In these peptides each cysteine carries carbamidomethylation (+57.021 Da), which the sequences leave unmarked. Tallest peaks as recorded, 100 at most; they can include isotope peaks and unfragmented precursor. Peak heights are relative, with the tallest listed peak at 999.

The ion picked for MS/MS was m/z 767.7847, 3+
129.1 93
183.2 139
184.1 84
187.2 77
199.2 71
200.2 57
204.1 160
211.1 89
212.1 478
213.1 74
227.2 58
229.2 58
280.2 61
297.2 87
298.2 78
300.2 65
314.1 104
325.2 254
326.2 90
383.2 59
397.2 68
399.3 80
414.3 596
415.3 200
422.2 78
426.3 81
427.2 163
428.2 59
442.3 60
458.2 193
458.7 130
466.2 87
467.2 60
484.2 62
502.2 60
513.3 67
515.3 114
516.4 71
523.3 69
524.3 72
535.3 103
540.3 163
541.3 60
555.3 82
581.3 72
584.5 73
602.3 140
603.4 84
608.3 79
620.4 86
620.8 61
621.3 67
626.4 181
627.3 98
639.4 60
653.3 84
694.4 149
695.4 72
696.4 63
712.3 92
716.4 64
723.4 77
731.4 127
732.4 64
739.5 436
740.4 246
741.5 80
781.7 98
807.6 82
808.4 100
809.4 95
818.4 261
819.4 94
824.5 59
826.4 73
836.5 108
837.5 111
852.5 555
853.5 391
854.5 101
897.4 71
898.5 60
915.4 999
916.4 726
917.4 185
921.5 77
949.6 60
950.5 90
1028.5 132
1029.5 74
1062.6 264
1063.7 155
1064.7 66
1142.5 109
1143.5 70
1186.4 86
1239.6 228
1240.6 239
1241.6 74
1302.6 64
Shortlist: {"AKIEALLLPLPNLPSESTPIGK": "99%"}
Modified residues: none; Elemental formula: C106H181N25O31; Error: -1.4 ppm; Backbone bonds with an ion: 16 of 21; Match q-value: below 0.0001; From protein: Serine--tRNA ligase (serS, Q10YR2); Location: 98-119; Species: Trichodesmium erythraeum; Residues the ladder does not order: A1-E4, P19-I20, G21-K22
Fragment matches:
* 129.1 = y1-H2O
* 187.2 = y2-NH3
* 204.1 = y2
* 300.2 = y3-NH3
* 314.1 = b6(2+)
* 397.2 = y4-NH3
* 414.3 = y4
* 415.3 = y4 13C
* 442.3 = b4
* 458.2 = y9(2+)
* 513.3 = b5
* 515.3 = y5
* 602.3 = y6
* 608.3 = b6-H2O
* 620.4 = y12(2+)
* 626.4 = b6
* 627.3 = b6 13C
* 694.4 = b13(2+)
* 716.4 = y14-H2O(2+)
* 731.4 = y7
* 732.4 = y7 13C
* 739.5 = b7
* 740.4 = b7 13C
* 818.4 = y8
* 819.4 = y8 13C
* 824.5 = a8
* 852.5 = b8
* 853.5 = b8 13C
* 897.4 = y9-H2O
* 915.4 = y9
* 916.4 = y9 13C
* 949.6 = b9
* 1028.5 = y10
* 1029.5 = y10 13C
* 1062.6 = b10
* 1063.7 = b10 13C
* 1142.5 = y11
* 1143.5 = y11 13C
* 1239.6 = y12

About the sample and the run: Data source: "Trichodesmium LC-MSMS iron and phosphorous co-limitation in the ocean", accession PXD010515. Sample: Trichodesmium erythraeum IMS101. Proteins extracted, embedded in polyacrylamide tube gel, reduced, alkylated, trypsin digested, peptides extracted; label-free LC-MS/MS on Orbitrap Fusion. The sample: strain: IMS101. Digestion protease: trypsin. The instrument used was Orbitrap Fusion. Fragment tolerance: 0.5 m/z.